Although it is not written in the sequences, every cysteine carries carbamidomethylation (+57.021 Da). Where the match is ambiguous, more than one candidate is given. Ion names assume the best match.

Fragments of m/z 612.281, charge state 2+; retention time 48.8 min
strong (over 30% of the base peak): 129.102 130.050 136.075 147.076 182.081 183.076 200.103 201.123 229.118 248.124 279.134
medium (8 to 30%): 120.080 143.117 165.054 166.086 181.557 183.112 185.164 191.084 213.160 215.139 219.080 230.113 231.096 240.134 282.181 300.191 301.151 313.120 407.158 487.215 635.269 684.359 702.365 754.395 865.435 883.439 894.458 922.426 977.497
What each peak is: y1 147.08; y2 248.12; y1-NH3 130.05; b2 200.10; b2-NH3 183.08; F immonium 120.08; y3-H2O 301.15; y2-H2O 230.11; internal-FGSD 407.16; y2-NH3 231.10; y5-H2O 487.22
Peptide: AQFGSDLDAATQ (90%)
Protein: ATP synthase F(1) complex subunit alpha, mitochondrial (ATP5F1A, P25705); Location: 447-458; Protein's organism: Homo sapiens; Specificity: one end was not made by the enzyme

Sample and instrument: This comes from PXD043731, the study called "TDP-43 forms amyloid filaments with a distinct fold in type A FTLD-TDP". Sample origin: Homo sapiens. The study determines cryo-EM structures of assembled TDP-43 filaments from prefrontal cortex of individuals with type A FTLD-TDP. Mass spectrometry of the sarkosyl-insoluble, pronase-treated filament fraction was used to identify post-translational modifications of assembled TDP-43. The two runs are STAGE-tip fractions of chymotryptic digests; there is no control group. Sarkosyl-insoluble, pronase-treated TDP-43 filaments dissolved in HFIP, reduced, alkylated, chymotrypsin-digested, STAGE-tip fractionated; nanoLC C18 (HSS T3) on Orbitrap Eclipse, DDA HCD MS2. The digesting enzyme was chymotrypsin. Mass spectrometer Orbitrap Eclipse, fragmentation HCD.